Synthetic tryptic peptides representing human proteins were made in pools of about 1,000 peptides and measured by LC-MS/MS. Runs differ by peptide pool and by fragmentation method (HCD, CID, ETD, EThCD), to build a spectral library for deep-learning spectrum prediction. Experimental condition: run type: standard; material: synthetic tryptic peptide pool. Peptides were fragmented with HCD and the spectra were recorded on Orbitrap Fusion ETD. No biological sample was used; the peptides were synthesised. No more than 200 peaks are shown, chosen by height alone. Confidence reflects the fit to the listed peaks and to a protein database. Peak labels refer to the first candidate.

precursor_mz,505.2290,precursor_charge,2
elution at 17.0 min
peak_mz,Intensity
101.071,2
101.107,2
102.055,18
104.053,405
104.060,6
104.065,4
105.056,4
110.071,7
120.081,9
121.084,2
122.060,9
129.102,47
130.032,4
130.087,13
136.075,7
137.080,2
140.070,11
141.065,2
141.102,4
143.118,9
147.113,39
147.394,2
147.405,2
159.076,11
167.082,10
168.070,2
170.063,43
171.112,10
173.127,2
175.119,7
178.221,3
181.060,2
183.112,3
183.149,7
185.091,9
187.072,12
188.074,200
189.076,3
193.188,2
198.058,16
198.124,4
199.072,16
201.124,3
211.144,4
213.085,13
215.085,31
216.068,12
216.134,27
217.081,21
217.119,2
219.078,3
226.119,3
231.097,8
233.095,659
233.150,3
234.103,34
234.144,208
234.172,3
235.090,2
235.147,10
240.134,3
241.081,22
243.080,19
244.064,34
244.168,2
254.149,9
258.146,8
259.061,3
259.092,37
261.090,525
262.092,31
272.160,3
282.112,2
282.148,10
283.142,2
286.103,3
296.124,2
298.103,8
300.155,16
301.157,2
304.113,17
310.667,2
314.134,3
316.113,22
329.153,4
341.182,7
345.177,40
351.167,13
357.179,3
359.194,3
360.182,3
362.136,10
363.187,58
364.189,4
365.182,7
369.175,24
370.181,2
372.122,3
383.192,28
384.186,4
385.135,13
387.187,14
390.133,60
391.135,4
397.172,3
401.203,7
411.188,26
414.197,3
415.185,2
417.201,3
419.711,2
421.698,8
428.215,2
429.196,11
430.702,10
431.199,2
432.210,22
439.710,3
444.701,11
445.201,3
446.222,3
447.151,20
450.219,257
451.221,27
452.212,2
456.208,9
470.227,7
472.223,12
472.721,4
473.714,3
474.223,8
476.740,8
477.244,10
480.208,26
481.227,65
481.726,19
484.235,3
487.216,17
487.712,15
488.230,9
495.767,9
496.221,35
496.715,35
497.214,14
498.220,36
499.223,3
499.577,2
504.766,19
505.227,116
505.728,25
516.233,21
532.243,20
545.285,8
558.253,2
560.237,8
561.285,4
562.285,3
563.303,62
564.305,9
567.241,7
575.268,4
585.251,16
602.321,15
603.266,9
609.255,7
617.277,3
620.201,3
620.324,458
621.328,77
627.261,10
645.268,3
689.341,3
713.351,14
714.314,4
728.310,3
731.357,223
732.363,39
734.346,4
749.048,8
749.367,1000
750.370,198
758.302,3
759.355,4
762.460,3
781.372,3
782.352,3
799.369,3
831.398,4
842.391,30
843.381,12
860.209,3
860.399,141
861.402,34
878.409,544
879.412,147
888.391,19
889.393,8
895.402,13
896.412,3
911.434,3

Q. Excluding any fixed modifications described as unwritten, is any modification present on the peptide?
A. No, there is none to report.

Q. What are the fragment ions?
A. 147.113 is y1, 234.144 is y2, 363.187 is y3, 450.219 is y4, 563.303 is y5, 620.324 is y6, 310.667 is y6^2, 749.367 is y7, 878.409 is y8, 439.710 is y8^2, 261.090 is b2, 390.133 is b3, 447.151 is b4, 560.237 is b5, 129.102 is y1-18, 130.087 is y1-17, 216.134 is y2-18, 217.119 is y2-17, 345.177 is y3-18, 432.210 is y4-18, 731.357 is y7-18, 860.399 is y8-18, 430.702 is y8-18^2, 243.080 is b2-18, 372.122 is b3-18, 758.302 is b7-18, 233.095 is a2, 362.136 is a3, 532.243 is a5, 496.221 is prec-18^2, 496.715 is prec-17^2, 505.227 is prec^2, 143.118 is int. GL-28, 159.076 is int. EG-28, 171.112 is int. GL, 173.127 is int. LS-28, 183.112 is int. LS-18, 187.072 is int. EG, 199.072 is int. SE-18, 201.124 is int. LS, 217.081 is int. SE, 231.097 is int. EE-28, 240.134 is int. GLS-18, 241.081 is int. EE-18, 258.146 is int. GLS, 259.092 is int. EE, 282.148 is int. EGL-18, 286.103 is int. SES-18, 298.103 is int. EEG-18, 300.155 is int. EGL, 304.113 is int. SES, 316.113 is int. EEG, 387.187 is int. EGLS, 417.201 is int. LSES, 429.196 is int. EEGL, 101.107 is immonium K, 102.055 is immonium E, 104.053 is immonium M, 105.056 is immonium M M+1, 234.103 is a2 M+1, 235.147 is y2 M+1, 262.092 is b2 M+1, 301.157 is int. EGL M+1, 364.189 is y3 M+1, 391.135 is b3 M+1, 431.199 is y8-18^2 M+1, 451.221 is y4 M+1, 497.214 is prec-17^2 M+1, 505.728 is prec^2 M+1, 564.305 is y5 M+1, 621.328 is y6 M+1, 732.363 is y7-18 M+1, 750.370 is y7 M+1, 861.402 is y8-18 M+1, 879.412 is y8 M+1

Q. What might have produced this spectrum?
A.
  MEEGLSESK (99%)

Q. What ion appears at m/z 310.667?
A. m/z 310.667 is due to y6^2, that is, the last 6 residues (GLSESK), charge 2+.